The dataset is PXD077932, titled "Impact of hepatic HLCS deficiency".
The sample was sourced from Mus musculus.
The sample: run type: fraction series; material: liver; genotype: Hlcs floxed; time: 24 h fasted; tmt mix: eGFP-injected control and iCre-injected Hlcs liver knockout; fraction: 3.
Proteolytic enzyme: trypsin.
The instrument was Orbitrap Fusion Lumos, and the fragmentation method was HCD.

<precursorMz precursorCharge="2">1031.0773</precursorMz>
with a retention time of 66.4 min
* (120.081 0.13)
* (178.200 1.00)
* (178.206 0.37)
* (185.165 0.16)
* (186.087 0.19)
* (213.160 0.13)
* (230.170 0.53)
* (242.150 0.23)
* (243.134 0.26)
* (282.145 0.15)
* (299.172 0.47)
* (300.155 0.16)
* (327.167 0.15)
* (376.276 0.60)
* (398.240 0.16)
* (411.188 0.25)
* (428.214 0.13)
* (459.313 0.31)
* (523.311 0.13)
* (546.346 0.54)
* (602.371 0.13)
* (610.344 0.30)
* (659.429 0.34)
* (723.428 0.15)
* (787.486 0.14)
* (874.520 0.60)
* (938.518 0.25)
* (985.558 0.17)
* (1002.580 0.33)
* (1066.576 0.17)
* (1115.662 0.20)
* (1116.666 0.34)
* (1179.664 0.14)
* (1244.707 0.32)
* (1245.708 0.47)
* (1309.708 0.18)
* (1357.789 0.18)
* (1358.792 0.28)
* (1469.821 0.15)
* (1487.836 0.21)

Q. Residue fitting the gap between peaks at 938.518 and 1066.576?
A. Subtraction gives 128.058, which matches the residue mass of glutamine (Q) (128.059).

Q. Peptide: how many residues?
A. Its length is 16 residues.

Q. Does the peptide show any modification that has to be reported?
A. Yes, modified as follows: oxidation on M15 and a TMT 6/10/11-plex tag on K16.

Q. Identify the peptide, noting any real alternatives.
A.
1. VLQGLEIELQSQLSM(ox)K(tmt) 99%

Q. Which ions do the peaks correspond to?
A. [(185.165, "a2"), (213.160, "b2"), (230.170, "intact tag"), (376.276, "y1"), (398.240, "b4"), (459.313, "y2-CH4SO"), (523.311, "y2"), (546.346, "y3-CH4SO"), (610.344, "y3"), (659.429, "y4-CH4SO"), (723.428, "y4"), (787.486, "y5-CH4SO"), (874.520, "y6-CH4SO"), (938.518, "y6"), (1002.580, "y7-CH4SO"), (1066.576, "y7"), (1115.662, "y8-CH4SO"), (1179.664, "y8"), (1244.707, "y9-CH4SO"), (1245.708, "y9-CH4SO isotope"), (1357.789, "y10-CH4SO"), (1358.792, "y10-CH4SO isotope")]

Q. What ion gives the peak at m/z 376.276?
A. m/z 376.276 corresponds to y1, i.e. the last residue (K), charge 1+.

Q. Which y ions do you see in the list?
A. y1, y2, y3, y4, y6, y7 and y8.

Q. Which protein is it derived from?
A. Keratin, type I cytoskeletal 16 (KRT16, P08779, Homo sapiens), residues 339 to 354.

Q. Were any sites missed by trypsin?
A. No site was missed.